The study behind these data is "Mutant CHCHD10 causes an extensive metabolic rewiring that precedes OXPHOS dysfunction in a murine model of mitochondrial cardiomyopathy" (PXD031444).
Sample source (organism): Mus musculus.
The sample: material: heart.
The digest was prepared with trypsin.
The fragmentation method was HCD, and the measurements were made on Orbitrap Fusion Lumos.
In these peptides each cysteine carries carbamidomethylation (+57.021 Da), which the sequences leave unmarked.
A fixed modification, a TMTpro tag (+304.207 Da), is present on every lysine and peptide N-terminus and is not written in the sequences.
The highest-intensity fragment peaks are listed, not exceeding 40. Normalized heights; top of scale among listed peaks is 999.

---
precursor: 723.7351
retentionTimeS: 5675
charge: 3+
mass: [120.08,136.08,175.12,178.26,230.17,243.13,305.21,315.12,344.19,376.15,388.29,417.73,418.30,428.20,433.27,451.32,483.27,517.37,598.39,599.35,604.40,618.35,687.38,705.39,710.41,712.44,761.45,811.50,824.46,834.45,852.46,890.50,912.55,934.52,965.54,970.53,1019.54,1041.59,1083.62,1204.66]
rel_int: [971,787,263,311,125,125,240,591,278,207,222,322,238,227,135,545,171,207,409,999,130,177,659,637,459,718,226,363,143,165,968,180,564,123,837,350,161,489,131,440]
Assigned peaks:
120.08  Imm-F
136.08  Imm-Y
175.12  y1
305.21  tag ion
433.27  b1
599.35  y5
618.35  b3
687.38  b4-18
705.39  b4
712.44  y6
811.50  y7
824.46  a5
834.45  b5-18
852.46  b5
912.55  y8
965.54  b6
1041.59  y9
1204.66  y10
ID: QNASFLYETVLPVVER (confidence 99%)
Mods: only the fixed ones | Chemical formula: C93[13C]7H158N22[15N]2O29 | Calculated mass: 2168.1802 Da | Precursor mass error: +1.5 ppm | Cleavages seen: 11 of 15 | Protein's organism: Mus musculus